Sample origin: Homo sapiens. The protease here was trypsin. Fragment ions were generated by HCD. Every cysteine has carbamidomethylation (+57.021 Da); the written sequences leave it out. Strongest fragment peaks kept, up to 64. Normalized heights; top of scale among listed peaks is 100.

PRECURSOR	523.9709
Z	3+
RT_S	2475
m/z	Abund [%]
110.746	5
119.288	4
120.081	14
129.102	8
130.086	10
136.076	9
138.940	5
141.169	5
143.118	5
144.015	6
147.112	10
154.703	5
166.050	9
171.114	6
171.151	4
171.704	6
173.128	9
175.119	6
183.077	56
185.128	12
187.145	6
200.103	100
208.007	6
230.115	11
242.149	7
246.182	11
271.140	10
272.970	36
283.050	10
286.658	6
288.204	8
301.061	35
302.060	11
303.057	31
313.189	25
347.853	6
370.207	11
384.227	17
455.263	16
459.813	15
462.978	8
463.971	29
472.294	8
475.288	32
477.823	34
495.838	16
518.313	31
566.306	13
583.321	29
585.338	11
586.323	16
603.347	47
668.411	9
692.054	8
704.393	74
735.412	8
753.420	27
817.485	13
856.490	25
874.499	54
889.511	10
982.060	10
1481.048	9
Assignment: AQLAAQLGLTQTQVK (confidence 0.99)
Modifications: none; Theoretical neutral mass: 1568.8886 Da; Matched intensity: 59%; From protein: Homeobox protein DLX-4 (DLX4, Q92988); Stretches of unproven order: A1-Q2, T12-Q13
Marked peaks:
ion	m/z
b2	200.103
y6	704.393
b2-NH3	183.077
y8	874.499
y5	603.347
y4	475.288
b6	583.321
b8	753.420
b3	313.189
y8-H2O	856.490
b4	384.227
y5-NH3	586.323
b5	455.263
y7	817.485
int LA	185.128
y5-H2O	585.338
y2	246.182
int TQ	230.115
int AQLG	370.207
y1-NH3	130.086
int AAQ	271.140
y1	147.112
b8-H2O	735.412
y1-H2O	129.102
int QL	242.149
int LG	171.114
int LG-CO	143.118